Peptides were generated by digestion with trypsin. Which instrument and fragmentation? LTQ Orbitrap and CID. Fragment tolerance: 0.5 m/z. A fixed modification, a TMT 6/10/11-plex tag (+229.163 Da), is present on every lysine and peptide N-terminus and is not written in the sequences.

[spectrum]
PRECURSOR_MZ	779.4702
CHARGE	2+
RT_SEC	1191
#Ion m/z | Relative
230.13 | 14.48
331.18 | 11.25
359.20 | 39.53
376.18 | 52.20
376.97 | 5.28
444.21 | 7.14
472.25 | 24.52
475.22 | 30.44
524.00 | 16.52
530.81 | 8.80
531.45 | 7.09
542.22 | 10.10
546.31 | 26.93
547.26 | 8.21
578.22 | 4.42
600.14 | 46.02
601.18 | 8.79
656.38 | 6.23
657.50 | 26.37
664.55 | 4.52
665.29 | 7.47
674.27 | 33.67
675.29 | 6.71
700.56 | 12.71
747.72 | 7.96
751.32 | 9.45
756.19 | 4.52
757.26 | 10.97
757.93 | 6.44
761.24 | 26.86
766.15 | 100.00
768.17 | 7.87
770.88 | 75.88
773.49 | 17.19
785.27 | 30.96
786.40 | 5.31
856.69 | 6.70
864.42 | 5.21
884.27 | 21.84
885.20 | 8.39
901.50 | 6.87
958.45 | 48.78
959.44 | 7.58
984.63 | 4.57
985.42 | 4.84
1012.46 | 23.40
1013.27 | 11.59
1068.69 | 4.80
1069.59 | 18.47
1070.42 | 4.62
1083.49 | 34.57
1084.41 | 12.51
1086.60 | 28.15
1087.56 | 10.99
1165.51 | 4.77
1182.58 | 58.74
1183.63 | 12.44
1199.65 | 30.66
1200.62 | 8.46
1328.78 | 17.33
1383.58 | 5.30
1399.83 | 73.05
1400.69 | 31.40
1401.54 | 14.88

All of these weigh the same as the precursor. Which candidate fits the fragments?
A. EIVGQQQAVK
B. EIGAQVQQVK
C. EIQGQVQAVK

EIQGQVQAVK, labeled C. Matches (b and y ions) = 14 for A, 10 for B and 18 for C.

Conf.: very strong
Assignments: a1 331.18; b1 359.20; y1 376.18; a2 444.21; b2 472.25; y2 475.22; y3 546.31; y3 13C 547.26; b3 or y9++ 600.14; y4-H2O 656.38; y4 674.27; y4 13C 675.29; b5-NH3 768.17; y5 773.49; b5 785.27; b5 13C 786.40; b6 884.27; b6 13C 885.20; y6 901.50; y7 958.45; y7 13C 959.44; b7 1012.46; b7 13C 1013.27; y8-NH3 1069.59; y8-NH3 13C 1070.42; b8 1083.49; b8 13C 1084.41; y8 1086.60; y8 13C 1087.56; b9-NH3 1165.51; b9 1182.58; b9 13C 1183.63; y9 1199.65; y9 13C 1200.62